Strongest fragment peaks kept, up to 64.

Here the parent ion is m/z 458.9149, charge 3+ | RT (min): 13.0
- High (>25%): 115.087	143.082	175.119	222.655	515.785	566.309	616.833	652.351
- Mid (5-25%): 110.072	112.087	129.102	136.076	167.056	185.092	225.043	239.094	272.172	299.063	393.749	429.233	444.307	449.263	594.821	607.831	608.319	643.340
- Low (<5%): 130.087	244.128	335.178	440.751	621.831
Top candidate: AATTDEVKDLRR [very strong, 99%]
Calculated monoisotopic mass: 1373.7263 Da
Precursor mass error: -2.5 ppm
Matched intensity: 79%
Species: Caulobacter vibrioides
Neutral mass: 1373.723 Da
Peak annotations: 112.087: immonium R-NH3; 115.087: a2; 143.082: b2; 175.119: y1; 222.655: y3++; 244.128: b3; 393.749: y6++; 444.307: y3; 449.263: y7-H2O++; 515.785: y8++; 566.309: y9++; 607.831: y10-H2O++; 608.319: y10-NH3++; 616.833: y10++; 643.340: y11-H2O++; 652.351: y11++

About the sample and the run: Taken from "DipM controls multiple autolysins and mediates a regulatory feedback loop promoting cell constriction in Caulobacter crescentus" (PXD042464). The sample material stems from Caulobacter vibrioides. The protease used was trypsin. Data were collected with HCD fragmentation on Q Exactive Plus.